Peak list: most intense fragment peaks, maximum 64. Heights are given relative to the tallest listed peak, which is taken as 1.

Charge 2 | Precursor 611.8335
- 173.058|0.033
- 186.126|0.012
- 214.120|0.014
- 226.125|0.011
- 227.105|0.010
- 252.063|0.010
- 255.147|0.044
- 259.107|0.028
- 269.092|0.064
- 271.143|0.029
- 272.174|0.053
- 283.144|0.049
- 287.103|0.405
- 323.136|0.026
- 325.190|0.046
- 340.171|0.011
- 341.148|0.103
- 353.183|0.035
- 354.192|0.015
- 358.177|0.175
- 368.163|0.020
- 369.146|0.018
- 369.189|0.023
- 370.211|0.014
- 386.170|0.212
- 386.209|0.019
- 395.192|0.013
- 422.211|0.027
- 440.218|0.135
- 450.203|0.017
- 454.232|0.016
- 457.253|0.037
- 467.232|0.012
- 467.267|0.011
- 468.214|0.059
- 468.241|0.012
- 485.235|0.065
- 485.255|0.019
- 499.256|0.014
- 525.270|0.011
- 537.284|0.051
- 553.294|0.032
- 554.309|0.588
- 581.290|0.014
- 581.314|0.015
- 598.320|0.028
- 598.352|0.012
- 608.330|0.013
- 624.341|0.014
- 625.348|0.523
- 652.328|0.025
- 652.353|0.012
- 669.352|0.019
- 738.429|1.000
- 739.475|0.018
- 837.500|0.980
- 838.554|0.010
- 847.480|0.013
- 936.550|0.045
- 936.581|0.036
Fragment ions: 272.174 = y2 | 386.209 = y3 | 457.253 = y4 | 554.309 = y5 | 625.348 = y6 | 738.429 = y7 | 837.500 = y8 | 936.550 = y9 | 173.058 = b2 | 287.103 = b3 | 386.170 = b4 | 485.235 = b5 | 598.320 = b6 | 669.352 = b7 | 255.147 = y2-NH3 | 369.189 = y3-NH3 | 440.218 = y4-NH3 | 537.284 = y5-NH3 | 608.330 = y6-NH3 | 269.092 = b3-H2O | 368.163 = b4-H2O | 369.146 = b4-NH3 | 467.232 = b5-H2O | 468.214 = b5-NH3 | 581.290 = b6-NH3 | 652.328 = b7-NH3 | 259.107 = a3 | 358.177 = a4 | 186.126 = internal NV-CO | 214.120 = internal NV | 271.143 = internal GNV | 283.144 = internal PAN | 370.211 = internal GNVV
Best hit: DGNVVLAPANPR (very high, 99%)
PTMs: none; Molecular formula: C52H87N17O17; Mass error: +4.8 ppm; Bond coverage: 9 of 11; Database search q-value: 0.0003; Residues whose order the peaks leave open: D1-G2, P11-R12

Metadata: The study's record names Arabidopsis thaliana and Zea mays. Digestion was done with trypsin. Mass spectrometer used: TripleTOF 5600.